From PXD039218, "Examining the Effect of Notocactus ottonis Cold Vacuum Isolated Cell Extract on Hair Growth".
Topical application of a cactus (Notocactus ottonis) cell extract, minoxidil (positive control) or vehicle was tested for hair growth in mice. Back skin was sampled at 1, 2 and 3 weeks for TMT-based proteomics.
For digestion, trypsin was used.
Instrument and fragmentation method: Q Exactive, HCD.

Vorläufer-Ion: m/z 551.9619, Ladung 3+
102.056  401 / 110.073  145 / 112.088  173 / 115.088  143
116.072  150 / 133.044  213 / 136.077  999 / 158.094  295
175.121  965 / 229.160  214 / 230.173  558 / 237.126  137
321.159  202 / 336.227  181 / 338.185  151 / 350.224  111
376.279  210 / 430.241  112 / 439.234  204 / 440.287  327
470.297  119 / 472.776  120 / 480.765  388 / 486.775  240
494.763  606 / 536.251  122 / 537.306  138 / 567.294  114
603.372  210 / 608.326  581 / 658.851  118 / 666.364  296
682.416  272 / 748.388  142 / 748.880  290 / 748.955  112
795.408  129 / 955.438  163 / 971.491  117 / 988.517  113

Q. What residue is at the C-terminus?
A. R, that is, arginine.

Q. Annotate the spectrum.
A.
| m/z | ion |
|---|---|
| 175.12 | y1+ +R |
| 338.19 | y2+ +Y |
| 439.23 | y3+ +T |
| 666.36 | y5+ +IN |
| 795.41 | y6+ +E |
| 955.44 | y7+ +C[Carbamidomethyl] |
| 229.16 | b2++ +[TMT6plex]-AR |
| 350.22 | b4++ +LE |
| 430.24 | b5++ +C[Carbamidomethyl] |
| 988.52 | b6+ +E |
| 494.76 | b6++ |
| 608.33 | b8++ +IN |
| 658.85 | b9++ +T |
| 158.09 | y1-NH3+ |
| 321.16 | y2-NH3+ |
| 536.25 | y4-NH3+ |
| 440.29 | b2-NH3+ |
| 682.42 | b4-NH3+ |
| 971.49 | b6-NH3+ |
| 102.06 | E immonium |
| 112.09 | R-NH3 immonium |
| 133.04 | C(cam) immonium |
| 136.08 | Y immonium |
| 230.17 | cleaved tag |

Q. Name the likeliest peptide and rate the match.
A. [TMT6plex]-ARLEC[Carbamidomethyl]EINTYR
Certainty: 99%

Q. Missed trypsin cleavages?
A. The sequence shows 1: after R2.